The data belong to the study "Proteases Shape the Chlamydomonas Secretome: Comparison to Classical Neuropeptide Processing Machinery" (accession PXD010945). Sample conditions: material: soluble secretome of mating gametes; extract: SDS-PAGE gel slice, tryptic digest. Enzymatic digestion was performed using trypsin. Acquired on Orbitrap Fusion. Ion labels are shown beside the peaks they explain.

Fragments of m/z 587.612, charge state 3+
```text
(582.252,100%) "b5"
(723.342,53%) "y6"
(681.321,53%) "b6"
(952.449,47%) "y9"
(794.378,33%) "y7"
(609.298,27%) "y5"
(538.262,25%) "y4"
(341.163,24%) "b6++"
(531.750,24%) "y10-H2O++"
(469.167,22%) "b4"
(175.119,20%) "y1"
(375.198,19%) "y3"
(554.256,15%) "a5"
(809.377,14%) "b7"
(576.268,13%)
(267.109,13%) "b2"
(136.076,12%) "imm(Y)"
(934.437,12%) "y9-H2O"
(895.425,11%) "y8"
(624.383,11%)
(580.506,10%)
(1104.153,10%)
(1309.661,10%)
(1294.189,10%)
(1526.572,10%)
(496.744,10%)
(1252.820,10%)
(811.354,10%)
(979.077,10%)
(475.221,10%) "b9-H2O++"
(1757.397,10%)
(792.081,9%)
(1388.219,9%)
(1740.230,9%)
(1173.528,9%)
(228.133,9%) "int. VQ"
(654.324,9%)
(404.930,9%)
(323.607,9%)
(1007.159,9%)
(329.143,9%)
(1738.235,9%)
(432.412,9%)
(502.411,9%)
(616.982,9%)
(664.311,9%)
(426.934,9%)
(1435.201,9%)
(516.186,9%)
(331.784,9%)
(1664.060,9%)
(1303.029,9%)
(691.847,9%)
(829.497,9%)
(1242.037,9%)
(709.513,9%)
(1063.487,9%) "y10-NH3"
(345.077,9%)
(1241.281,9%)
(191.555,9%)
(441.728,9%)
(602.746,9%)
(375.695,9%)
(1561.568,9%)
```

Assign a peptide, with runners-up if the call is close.
1) HESDLVQGTANAYAER, 99%

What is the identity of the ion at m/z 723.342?
The ion y6 gives the peak at m/z 723.342; it corresponds to the last 6 residues (NAYAER), charge 1+.